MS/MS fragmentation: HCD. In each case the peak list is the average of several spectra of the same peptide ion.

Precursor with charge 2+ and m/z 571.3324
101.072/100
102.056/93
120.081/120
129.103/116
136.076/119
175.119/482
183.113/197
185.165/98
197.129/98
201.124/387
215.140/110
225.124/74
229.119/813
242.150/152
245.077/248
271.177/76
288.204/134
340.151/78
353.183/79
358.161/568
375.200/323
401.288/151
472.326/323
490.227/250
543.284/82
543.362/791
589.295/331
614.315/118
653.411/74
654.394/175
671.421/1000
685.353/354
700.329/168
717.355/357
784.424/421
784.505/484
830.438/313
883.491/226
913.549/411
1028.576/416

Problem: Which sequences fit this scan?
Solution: {"LDELQAALLR": "firm"}

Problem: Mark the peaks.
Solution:
- 175.119: y1
- 288.204: y2
- 401.288: y3
- 472.326: y4
- 543.362: y5
- 671.421: y6
- 784.505: y7
- 913.549: y8
- 1028.576: y9
- 229.119: b2
- 358.161: b3
- 271.177: y2-NH3
- 654.394: y6-NH3
- 340.151: b3-H2O
- 201.124: a2
- 242.150: int. LQ
- 245.077: int. DE
- 101.072: imm Q
- 102.056: imm E